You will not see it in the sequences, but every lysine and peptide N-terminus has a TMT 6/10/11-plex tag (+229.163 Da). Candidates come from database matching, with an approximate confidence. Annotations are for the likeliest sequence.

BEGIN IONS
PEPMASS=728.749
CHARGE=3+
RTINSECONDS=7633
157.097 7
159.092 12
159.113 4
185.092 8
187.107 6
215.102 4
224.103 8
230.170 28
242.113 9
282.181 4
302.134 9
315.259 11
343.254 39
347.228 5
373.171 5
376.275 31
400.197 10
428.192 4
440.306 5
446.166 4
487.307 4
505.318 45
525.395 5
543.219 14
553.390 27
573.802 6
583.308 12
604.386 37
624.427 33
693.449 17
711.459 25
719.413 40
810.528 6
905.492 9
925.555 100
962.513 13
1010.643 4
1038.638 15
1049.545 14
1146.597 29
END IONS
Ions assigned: b7 (925.555); y2 (505.318); y4 (719.413); b1 (343.254); y3 (604.386); b4 (624.427); y1 (376.275); y8 (1146.597); intact tag (230.170); b3 (553.390); b5 (711.459); b5-H2O (693.449); b8 (1038.638); int PSGWD (543.219); y7 (1049.545); y6 (962.513); int PIASVD (583.308); immonium W (159.092); a1 (315.259); int SVD (302.134); y5 (905.492); int PSG (242.113); int PSG-H2O (224.103); int PS (185.092); int PS-CO (157.097); int SV (187.107); y8++ (573.802); b6 (810.528); a3 (525.395); int ASVD (373.171); b2 (440.306); int SV-CO (159.113); int SGWD (446.166); int VD (215.102); y2-H2O (487.307); int PSGW (428.192); a8 (1010.643); int PIA (282.181)
Sequence: LPIASVDIPSGWDVEK
Est. probability: 0.99
Modifications: only the fixed ones
Monoisotopic mass: 2183.2244 Da
Matched intensity: 98%
Bond coverage: 15 of 15
Protein's organism: Drosophila melanogaster
Observed mass: 2183.225 Da
Order not shown by the fragments: none

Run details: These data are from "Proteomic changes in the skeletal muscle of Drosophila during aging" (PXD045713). The sample was sourced from Drosophila melanogaster. Recorded for this sample: run type: fraction series; strain: w1118; material: thorax (skeletal muscle), male; mixed conditions: age 1 week and 8 weeks; fraction: 1. Protein cleavage by trypsin. MS2 spectra: HCD, acquired on Orbitrap Fusion.